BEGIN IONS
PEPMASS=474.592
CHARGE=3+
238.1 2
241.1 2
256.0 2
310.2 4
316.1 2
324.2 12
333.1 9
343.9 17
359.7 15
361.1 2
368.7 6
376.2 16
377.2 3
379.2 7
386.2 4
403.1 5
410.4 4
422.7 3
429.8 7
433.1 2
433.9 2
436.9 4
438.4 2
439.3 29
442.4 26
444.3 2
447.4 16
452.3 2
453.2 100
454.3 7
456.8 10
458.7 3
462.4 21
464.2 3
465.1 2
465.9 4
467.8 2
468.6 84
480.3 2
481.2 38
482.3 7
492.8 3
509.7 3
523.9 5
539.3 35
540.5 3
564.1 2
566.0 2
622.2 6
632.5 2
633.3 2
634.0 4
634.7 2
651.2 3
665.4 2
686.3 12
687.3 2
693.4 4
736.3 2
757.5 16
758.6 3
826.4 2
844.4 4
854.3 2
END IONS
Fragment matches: 376.2 y1 +K[TMT6plex], 539.3 y2 +Y, 686.3 y3 +M[Oxidation], 757.5 y4 +A, 379.2 y4++, 844.4 y5 +S, 422.7 y5++, 481.2 b2 +[TMT6plex]-NH, 333.1 b4++ +PS, 736.3 b5 +A, 368.7 b5++, 442.4 b6++ +M[Oxidation], 523.9 b7++ +Y, 462.4 y6-H2O++, 464.2 b2-NH3, 324.2 b4-H2O++, 359.7 b5-H2O++, 453.2 a2, 468.6 prec-H2O+++, 377.2 y1 isotope, 482.3 b2 isotope, 540.5 y2 isotope, 687.3 y3 isotope, 758.6 y4 isotope
Peptide matches:
- [TMT6plex]-NHPSAM[Oxidation]YK[TMT6plex]	confident, 99%
Mods: a TMT 6/10/11-plex tag on the N-terminus, oxidation on M6 and a TMT 6/10/11-plex tag on K8; Theoretical neutral mass: 1420.7539 Da; Residues whose order the peaks leave open: N1-H2

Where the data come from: The sample was taken from Saccharomyces cerevisiae. The sample: run type: fraction series; method: TMT 2-plex, multinotch SPS-MS3, Orbitrap Fusion; fraction: fraction 18. Low-resolution MS/MS; allow 0.5 m/z on fragment masses.